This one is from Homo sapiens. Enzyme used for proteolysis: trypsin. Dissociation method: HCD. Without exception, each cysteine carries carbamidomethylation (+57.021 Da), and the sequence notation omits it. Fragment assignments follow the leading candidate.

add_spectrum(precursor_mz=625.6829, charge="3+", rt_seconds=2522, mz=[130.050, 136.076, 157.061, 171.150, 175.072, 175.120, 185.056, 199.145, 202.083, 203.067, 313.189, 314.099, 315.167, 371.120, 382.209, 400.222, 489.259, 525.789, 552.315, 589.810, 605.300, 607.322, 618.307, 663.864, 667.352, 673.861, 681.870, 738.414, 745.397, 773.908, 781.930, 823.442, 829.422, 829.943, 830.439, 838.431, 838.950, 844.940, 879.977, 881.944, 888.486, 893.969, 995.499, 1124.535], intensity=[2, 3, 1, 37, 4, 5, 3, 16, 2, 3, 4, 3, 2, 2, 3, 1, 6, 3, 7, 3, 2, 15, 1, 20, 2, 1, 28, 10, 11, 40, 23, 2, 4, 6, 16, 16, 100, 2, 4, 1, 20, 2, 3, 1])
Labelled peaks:
- 175.120: y1
- 489.259: y3
- 618.307: y4
- 589.810: y8 2+
- 681.870: y10 2+
- 738.414: y11 2+
- 781.930: y12 2+
- 838.950: y13 2+
- 888.486: y14 2+
- 199.145: b2
- 313.189: b3
- 400.222: b4
- 829.943: y13-H2O 2+
- 830.439: y13-NH3 2+
- 879.977: y14-NH3 2+
- 382.209: b4-H2O
- 171.150: a2
- 202.083: NS internal
- 315.167: NSI internal
Possible sequences:
1. VVNSILAFREKEWQR 99%
Precursor error: +5.6 ppm
Share of listed intensity explained: 65%
Protein match: Aminoacylase-1 (ACY1, Q03154)
Location: 222-236
Species: Homo sapiens
Precursor neutral mass: 1874.027 Da
Stretches of unproven order: L6-A7, F8-K11, W13-Q14